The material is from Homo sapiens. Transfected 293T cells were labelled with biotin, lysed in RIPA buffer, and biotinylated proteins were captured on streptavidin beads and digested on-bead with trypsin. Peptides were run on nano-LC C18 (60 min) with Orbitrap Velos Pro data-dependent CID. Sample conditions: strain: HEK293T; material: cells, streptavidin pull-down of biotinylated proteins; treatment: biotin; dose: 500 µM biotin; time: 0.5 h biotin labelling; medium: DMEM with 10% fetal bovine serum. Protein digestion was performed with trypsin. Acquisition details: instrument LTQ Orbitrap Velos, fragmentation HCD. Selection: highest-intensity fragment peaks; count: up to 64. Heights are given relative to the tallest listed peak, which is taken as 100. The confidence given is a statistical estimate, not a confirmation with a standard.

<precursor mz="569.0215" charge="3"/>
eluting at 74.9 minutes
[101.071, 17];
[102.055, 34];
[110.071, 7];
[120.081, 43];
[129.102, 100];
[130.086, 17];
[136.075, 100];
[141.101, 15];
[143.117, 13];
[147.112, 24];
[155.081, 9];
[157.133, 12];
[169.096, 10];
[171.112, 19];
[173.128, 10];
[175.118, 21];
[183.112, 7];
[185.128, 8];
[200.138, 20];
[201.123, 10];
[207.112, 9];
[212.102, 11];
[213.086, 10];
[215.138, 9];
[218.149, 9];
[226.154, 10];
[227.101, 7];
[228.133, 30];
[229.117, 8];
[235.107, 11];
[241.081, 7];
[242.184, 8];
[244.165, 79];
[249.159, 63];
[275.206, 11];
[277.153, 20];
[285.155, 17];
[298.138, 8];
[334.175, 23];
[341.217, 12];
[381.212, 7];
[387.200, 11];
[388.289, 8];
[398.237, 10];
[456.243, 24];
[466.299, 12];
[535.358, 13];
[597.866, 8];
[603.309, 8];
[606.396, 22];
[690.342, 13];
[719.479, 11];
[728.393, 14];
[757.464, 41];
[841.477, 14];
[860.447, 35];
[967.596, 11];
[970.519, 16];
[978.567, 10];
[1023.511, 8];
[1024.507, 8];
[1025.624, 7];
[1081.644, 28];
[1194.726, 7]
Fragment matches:
y7	757.464
y11	1081.644
b6-H2O	606.396
y1	175.118
b2	171.112
imm Q	101.071
a2	143.117
y9	967.596
b4	398.237
y12++	597.866
b4-NH3	381.212
y12	1194.726
Top hit: LGINLLGGPLGGKQVIR
Confidence: 90%
Alternative assignments: none
Modifications: none
Monoisotopic mass: 1704.0410 Da
Precursor mass error: +1.0 ppm
Share of listed intensity explained: 17%
Backbone bonds with an ion: 7 of 16
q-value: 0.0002
Stretches of unproven order: L1-G2, I3-N4, P9-L10, G11-I16